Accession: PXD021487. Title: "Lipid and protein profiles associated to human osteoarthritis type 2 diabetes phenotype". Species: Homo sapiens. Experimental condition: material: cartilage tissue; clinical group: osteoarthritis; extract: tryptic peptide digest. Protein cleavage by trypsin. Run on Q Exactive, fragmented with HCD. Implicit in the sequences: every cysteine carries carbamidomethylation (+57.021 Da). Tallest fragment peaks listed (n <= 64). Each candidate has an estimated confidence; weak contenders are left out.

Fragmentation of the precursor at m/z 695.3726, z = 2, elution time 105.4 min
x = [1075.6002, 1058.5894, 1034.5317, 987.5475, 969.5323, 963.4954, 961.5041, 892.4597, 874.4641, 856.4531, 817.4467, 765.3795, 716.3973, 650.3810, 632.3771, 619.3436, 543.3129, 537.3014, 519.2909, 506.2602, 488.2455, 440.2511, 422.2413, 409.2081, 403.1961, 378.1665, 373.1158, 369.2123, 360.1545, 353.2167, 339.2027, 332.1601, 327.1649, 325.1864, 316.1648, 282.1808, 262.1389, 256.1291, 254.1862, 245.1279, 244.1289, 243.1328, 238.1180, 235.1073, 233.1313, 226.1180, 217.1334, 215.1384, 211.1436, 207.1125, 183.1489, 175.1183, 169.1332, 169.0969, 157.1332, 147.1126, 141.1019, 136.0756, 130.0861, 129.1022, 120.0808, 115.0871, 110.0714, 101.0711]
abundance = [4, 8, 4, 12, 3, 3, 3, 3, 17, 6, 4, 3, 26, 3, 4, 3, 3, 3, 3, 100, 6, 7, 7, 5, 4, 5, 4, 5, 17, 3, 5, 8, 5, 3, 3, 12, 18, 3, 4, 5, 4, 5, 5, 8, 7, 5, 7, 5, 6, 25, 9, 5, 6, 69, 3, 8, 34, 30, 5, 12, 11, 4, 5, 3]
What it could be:
1) AYPAIGTPIPFDK: 99%
Modifications: none | Elemental formula: C67H100N14O18 | Monoisotopic mass: 1388.7340 Da | Precursor error: -2.4 ppm | Species: Homo sapiens | Measured neutral mass: 1388.731 Da | Residues whose order the peaks leave open: A1-Y2
Identified fragments: y1 at 147.1126, y2 at 262.1389, y3 at 409.2081, y4 at 506.2602, y5 at 619.3436, y6 at 716.3973, y7 at 817.4467, y8 at 874.4641, y9 at 987.5475, y10 at 1058.5894, b2 at 235.1073, b3 at 332.1601, b4 at 403.1961, y1-H2O at 129.1022, y1-NH3 at 130.0861, y2-H2O at 244.1289, y4-H2O at 488.2455, y8-H2O at 856.4531, y9-H2O at 969.5323, a2 at 207.1125, int PA-CO at 141.1019, int PA at 169.0969, int PI-CO at 183.1489, int PI at 211.1436, int PF-CO at 217.1334, int GTP-H2O at 238.1180, int PF at 245.1279, int GTP at 256.1291, int PAI at 282.1808, int PAIG at 339.2027, int PFD at 360.1545, int IGTP at 369.2123, int PAIGT at 440.2511, int PAIGTP at 537.3014, imm(F) at 120.0808, imm(Y) at 136.0756